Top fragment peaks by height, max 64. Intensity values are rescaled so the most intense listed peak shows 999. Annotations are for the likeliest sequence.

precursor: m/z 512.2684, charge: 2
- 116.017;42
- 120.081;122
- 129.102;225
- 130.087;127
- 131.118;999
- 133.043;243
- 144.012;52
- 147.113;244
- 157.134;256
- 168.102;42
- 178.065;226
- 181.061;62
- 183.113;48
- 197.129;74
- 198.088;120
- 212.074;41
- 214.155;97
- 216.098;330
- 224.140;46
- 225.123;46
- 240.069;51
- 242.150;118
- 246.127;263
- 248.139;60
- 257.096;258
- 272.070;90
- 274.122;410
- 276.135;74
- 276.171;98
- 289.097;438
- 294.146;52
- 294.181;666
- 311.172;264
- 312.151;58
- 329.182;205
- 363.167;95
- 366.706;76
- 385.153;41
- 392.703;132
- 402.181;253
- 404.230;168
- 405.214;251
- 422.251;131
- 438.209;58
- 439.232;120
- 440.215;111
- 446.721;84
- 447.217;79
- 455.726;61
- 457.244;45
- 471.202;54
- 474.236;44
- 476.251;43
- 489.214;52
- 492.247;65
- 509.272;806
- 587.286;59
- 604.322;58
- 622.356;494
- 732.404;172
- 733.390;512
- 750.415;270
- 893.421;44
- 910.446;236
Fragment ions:
mz,ion
120.081,F immonium
129.102,y(1)-H2O
130.087,y(1)-NH3
133.043,C(cam) immonium
147.113,y(1)
198.088,internal SQ-H2O
214.155,internal QL-CO
216.098,internal SQ
242.150,internal QL
246.127,a(2)
248.139,internal QF-CO
274.122,b(2)
276.135,internal QF
276.171,y(2)-H2O
289.097,internal C[Carbamidomethyl]Q
294.181,y(2)
311.172,internal QLS-H2O
329.182,internal QLS
363.167,internal SQF
366.706,y(6)-H2O^2
385.153,b(3)-NH3
402.181,b(3)
404.230,y(3)-H2O
405.214,y(3)-NH3
446.721,y(7)-H2O^2
447.217,y(7)-NH3^2
455.726,y(7)^2
457.244,internal QLSQ
476.251,internal LSQF
489.214,internal C[Carbamidomethyl]QLS
492.247,y(4)-NH3
509.272,y(4)
622.356,y(5)
732.404,y(6)-H2O
733.390,y(6)-NH3
750.415,y(6)
893.421,y(7)-NH3
910.446,y(7)
Hits: {"LC[Carbamidomethyl]QLSQFK": 0.99}
Modified residues: carbamidomethylation on C2
Formula: C45H74N12O13S
Calculated mass: 1022.5219 Da
Precursor mass error: +0.3 ppm
Explained intensity: 71%
Backbone bonds with an ion: 6 of 7
Neutral mass: 1022.522 Da
Order taken from the database: S5-Q6

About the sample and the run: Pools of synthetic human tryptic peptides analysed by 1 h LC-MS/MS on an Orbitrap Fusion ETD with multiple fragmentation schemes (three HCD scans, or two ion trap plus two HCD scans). Sample conditions: run type: standard. Fragmentation = HCD. Source: synthetic peptides.